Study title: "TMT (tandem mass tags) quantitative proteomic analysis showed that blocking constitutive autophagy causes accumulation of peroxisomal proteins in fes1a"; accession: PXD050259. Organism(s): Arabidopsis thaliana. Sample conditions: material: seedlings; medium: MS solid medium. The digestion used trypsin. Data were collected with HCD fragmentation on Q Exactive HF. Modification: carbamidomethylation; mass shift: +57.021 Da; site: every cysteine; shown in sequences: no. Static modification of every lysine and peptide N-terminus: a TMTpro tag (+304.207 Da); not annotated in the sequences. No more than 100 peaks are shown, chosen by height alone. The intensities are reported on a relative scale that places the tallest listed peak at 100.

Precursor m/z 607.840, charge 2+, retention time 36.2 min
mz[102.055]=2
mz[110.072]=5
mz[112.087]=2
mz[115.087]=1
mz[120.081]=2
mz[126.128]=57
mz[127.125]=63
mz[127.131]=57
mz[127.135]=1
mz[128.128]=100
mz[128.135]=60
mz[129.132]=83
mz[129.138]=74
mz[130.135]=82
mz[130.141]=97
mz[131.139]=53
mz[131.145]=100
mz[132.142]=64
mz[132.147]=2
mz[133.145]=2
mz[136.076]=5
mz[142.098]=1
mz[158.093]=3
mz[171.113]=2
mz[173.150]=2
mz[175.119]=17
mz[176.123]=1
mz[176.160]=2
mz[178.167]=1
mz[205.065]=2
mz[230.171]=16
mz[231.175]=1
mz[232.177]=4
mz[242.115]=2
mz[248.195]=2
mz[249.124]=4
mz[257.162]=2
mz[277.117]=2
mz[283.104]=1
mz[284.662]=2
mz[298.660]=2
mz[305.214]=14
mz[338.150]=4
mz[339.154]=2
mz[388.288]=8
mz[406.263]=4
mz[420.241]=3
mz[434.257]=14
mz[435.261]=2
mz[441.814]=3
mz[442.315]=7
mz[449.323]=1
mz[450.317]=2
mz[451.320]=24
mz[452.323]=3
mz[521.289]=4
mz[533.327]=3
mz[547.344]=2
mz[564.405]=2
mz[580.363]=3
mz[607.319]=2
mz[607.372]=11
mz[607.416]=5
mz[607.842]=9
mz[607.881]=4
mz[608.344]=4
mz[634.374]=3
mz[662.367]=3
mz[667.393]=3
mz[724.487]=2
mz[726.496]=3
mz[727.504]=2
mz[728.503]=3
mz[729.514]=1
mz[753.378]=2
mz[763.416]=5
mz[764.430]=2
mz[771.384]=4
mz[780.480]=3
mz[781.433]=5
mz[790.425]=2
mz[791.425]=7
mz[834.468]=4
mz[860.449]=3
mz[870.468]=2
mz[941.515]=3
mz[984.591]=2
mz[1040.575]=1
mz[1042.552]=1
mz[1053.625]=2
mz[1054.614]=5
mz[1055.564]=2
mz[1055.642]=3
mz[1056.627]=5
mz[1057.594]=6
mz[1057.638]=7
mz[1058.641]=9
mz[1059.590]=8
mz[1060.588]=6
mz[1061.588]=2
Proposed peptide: ESYSVAVR
Reliability: 98%
Alternative assignments: none close
Bonds covered: 5 of 7
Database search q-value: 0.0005
Neutral mass: 1213.665 Da
Residues whose order the peaks leave open: Y3-S4, A6-V7
Fragment annotation: y1 at 175.119, y7 at 781.433, b1 at 434.257, b2 at 521.289, b4 at 771.384, b5 at 870.468, b7 at 1040.575, y1-NH3 at 158.093, y2-NH3 at 257.162, y7-H2O at 763.416, b4-H2O at 753.378, a1 at 406.263, parent²⁺ at 607.842, imm E at 102.055, imm R-NH3 at 112.087, imm Y at 136.076, cleaved tag at 305.214, reporter ion at 126.128, reporter ion at 127.125, reporter ion at 127.131, reporter ion at 127.135, reporter ion at 128.128, reporter ion at 128.135, reporter ion at 129.132, reporter ion at 129.138, reporter ion at 130.135, reporter ion at 130.141, reporter ion at 131.139, reporter ion at 131.145, reporter ion at 132.142, reporter ion at 132.147, reporter ion at 133.145, y1+i at 176.123, b1+i at 435.261, parent²⁺+i at 608.344